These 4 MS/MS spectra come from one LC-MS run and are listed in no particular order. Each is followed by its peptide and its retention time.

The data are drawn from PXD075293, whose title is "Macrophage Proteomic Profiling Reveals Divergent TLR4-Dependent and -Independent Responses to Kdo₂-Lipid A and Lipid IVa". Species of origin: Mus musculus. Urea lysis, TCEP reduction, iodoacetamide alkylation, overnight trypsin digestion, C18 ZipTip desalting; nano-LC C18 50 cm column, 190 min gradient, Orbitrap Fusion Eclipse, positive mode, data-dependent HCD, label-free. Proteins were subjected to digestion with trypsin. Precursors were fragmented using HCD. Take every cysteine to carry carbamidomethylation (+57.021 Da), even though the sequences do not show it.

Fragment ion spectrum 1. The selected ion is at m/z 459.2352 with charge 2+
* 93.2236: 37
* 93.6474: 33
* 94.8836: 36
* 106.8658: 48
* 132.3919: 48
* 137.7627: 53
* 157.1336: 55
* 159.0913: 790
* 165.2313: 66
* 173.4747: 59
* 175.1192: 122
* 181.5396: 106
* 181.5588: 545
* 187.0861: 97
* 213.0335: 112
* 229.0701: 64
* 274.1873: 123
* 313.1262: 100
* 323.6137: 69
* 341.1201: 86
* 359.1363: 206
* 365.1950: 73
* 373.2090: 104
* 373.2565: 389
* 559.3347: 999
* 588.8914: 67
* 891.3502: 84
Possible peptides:
* DGWWVVR 99%
Assignments:
* 159.0913 = W immonium
* 175.1192 = y1+
* 274.1873 = y2+
* 359.1363 = b3+
* 373.2090 = y5++
* 373.2565 = y3+
* 559.3347 = y4+
tR = 96.2 min

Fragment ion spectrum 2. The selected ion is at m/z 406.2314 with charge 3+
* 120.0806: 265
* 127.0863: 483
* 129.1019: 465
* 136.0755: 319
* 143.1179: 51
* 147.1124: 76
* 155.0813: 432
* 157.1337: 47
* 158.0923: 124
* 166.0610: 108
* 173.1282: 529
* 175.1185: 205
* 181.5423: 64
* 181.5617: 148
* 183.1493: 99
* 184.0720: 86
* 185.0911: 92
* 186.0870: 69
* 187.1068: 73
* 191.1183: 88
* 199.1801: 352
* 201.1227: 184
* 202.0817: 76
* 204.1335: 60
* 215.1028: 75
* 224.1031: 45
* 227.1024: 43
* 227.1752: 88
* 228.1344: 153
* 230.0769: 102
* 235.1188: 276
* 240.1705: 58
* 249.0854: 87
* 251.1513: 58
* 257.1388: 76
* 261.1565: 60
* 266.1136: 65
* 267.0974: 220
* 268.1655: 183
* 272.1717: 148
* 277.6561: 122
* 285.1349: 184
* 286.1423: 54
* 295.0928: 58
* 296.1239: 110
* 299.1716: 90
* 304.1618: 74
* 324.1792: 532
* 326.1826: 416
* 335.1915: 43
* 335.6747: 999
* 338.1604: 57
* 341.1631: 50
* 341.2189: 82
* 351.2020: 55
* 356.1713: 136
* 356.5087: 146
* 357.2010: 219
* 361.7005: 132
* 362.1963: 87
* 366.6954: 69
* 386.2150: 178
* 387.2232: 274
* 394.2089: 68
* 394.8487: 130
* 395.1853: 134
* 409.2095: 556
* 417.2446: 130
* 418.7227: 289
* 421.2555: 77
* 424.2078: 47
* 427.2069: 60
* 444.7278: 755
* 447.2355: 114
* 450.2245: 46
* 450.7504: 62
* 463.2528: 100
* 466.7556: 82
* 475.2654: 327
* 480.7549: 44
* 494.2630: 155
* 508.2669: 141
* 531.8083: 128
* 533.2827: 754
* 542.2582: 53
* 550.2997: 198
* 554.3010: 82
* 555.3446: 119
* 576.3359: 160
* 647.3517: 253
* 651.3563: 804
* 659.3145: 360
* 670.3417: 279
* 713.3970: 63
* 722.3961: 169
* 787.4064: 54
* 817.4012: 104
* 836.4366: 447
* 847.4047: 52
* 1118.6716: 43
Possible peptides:
* GPLINAPHLER 99%
Assignments:
* 127.0863 = a2+
* 155.0813 = b2+
* 158.0923 = y1-NH3+
* 175.1185 = y1+
* 240.1705 = a3+
* 268.1655 = b3+
* 277.6561 = y4++
* 299.1716 = internal INA
* 304.1618 = y2+
* 326.1826 = y5++
* 341.2189 = internal LIN
* 361.7005 = y6++
* 387.2232 = y10+++
* 417.2446 = y3+
* 418.7227 = y7++
* 466.7556 = y8-NH3++
* 475.2654 = y8++
* 531.8083 = y9++
* 554.3010 = y4+
* 651.3563 = y5+
* 722.3961 = y6+
* 836.4366 = y7+
tR = 61.9 min

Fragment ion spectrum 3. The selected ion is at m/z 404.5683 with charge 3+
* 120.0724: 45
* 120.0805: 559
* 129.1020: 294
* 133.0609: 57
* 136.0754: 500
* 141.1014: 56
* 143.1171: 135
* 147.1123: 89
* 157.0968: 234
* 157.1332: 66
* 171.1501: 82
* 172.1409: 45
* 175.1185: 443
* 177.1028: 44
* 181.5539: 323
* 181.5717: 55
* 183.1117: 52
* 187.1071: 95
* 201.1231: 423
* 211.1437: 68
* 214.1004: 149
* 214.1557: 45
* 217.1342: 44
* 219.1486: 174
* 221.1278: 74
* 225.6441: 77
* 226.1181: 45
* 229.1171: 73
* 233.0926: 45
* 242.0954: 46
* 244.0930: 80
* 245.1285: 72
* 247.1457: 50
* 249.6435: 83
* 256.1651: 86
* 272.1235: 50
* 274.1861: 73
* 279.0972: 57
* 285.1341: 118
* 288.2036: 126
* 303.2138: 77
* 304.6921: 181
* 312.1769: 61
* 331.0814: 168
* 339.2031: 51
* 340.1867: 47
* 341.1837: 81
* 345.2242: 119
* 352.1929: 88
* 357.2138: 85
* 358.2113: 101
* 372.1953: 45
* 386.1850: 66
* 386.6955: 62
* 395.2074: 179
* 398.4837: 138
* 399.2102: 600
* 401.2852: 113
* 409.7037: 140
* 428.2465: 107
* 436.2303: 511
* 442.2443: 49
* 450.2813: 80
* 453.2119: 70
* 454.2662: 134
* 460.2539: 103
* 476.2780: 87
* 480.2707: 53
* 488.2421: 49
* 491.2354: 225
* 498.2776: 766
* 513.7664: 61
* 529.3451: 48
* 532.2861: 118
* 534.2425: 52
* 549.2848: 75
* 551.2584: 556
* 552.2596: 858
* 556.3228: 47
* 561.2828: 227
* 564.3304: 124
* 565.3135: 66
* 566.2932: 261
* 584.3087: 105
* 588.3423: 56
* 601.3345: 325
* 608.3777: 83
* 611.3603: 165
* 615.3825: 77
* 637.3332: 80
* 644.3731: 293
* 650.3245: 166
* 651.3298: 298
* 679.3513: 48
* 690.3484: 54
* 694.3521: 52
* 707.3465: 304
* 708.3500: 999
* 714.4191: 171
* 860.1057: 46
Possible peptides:
* KDLPFIVSHR 99%
Assignments:
* 120.0805 = F immonium
* 175.1185 = y1+
* 226.1181 = b2-H2O+
* 249.6435 = y4++
* 312.1769 = y2+
* 339.2031 = b3-H2O+
* 340.1867 = b3-NH3+
* 357.2138 = b3+
* 358.2113 = internal LPF
* 399.2102 = y3+
* 428.2465 = y7++
* 442.2443 = b8-NH3++
* 454.2662 = b4+
* 476.2780 = y8-NH3++
* 480.2707 = y4-H2O+
* 498.2776 = y4+
* 584.3087 = b5-NH3+
* 601.3345 = b5+
* 611.3603 = y5+
* 714.4191 = b6+
tR = 56.7 min

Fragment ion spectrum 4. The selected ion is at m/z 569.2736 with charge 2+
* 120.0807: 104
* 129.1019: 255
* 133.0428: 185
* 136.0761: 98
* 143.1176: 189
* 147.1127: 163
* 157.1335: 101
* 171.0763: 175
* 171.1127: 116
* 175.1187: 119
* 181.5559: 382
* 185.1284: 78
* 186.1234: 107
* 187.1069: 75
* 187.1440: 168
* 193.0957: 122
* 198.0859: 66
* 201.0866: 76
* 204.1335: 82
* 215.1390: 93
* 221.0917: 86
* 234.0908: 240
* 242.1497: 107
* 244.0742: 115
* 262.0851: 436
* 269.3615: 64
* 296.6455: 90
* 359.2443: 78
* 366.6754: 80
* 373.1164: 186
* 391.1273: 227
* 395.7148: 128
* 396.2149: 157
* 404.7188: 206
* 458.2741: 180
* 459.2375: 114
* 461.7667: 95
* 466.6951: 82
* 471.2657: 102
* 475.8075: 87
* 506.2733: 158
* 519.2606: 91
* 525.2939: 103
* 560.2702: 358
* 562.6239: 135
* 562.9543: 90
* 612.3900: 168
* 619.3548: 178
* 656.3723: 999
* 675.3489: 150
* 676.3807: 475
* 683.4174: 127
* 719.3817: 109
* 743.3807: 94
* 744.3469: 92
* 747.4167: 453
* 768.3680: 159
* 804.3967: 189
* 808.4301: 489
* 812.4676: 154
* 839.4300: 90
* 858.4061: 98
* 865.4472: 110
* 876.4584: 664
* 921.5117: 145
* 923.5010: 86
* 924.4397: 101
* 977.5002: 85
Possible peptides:
* CTEAGLM[Oxidation]ALR 99%
Assignments:
* 133.0428 = a1+
* 175.1187 = y1+
* 234.0908 = a2+
* 242.1497 = internal AGL
* 244.0742 = b2-H2O+
* 262.0851 = b2+
* 373.1164 = b3-H2O+
* 391.1273 = b3+
* 506.2733 = y4+
* 560.2702 = precursor-H2O++
* 619.3548 = y5+
* 676.3807 = y6+
* 683.4174 = y7-CH4SO+
* 747.4167 = y7+
* 876.4584 = y8+
* 977.5002 = y9+
tR = 58.1 min